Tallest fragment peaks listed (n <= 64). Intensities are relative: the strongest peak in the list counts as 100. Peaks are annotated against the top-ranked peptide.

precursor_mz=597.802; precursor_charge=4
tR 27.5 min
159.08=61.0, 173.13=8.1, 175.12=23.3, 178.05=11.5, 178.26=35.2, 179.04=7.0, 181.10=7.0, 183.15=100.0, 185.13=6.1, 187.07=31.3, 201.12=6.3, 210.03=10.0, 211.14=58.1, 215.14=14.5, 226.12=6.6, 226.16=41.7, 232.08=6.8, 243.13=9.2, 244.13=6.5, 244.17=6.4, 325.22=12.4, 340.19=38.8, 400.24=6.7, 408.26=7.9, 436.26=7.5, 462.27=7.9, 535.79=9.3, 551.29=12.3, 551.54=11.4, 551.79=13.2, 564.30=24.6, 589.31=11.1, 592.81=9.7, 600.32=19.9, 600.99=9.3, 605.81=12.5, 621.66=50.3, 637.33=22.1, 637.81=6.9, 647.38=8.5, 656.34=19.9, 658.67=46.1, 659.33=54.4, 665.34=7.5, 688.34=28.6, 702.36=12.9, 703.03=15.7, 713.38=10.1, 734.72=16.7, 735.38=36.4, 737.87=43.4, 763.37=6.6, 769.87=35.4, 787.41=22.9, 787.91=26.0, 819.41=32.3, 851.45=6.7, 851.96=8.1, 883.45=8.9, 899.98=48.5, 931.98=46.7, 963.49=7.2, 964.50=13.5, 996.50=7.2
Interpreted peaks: 175.12 = y1, 462.27 = y4, 535.79 = y9^2, 564.30 = y10^2, 637.81 = y11^2, 688.34 = y12^2, 769.87 = y13^2, 819.41 = y14^2, 883.45 = y15^2, 589.31 = y15^3, 931.98 = y16^2, 621.66 = y16^3, 996.50 = y17^2, 702.36 = y18^3, 734.72 = y19^3, 551.29 = y19^4, 187.07 = b2, 605.81 = y11-64^2, 656.34 = y12-64^2, 737.87 = y13-64^2, 787.41 = y14-64^2, 851.45 = y15-64^2, 899.98 = y16-64^2, 964.50 = y17-64^2, 159.08 = a2, 325.22 = internal PKV, 340.19 = internal Q[Deamidated]PL, 551.54 = y19^4 isotope, 551.79 = y19^4 2nd isotope, 787.91 = y14-64^2 isotope, 851.96 = y15-64^2 isotope
Rank 1: GQ[Deamidated]PLEPKVYTM[Oxidation]GPPREELSSR - 0.98
Mods: deamidation on Q2 and oxidation on M11
Molecular formula: C103H166N28O35S
Calculated mass: 2387.1791 Da
Share of listed intensity explained: 53%
Backbone bonds with an ion: 13 of 20
Neutral mass: 2387.179 Da
Residues whose order the peaks leave open: G1-Q2, P13-E17, L18-S20

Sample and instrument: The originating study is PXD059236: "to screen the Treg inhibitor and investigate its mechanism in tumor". The biological material was derived from Homo sapiens. Recorded for this sample: strain: HEK293T expressing RUNX1-Clu-Myc; genotype: overexpression of RUNX1-Clu-Myc; treatment: MG132 then Lanatoside C; dose: MG132 5 µM; time: MG132 1 h, then Lanatoside C 6 h. Digestion: trypsin. Spectra were acquired by HCD fragmentation; the instrument was Orbitrap Fusion Lumos.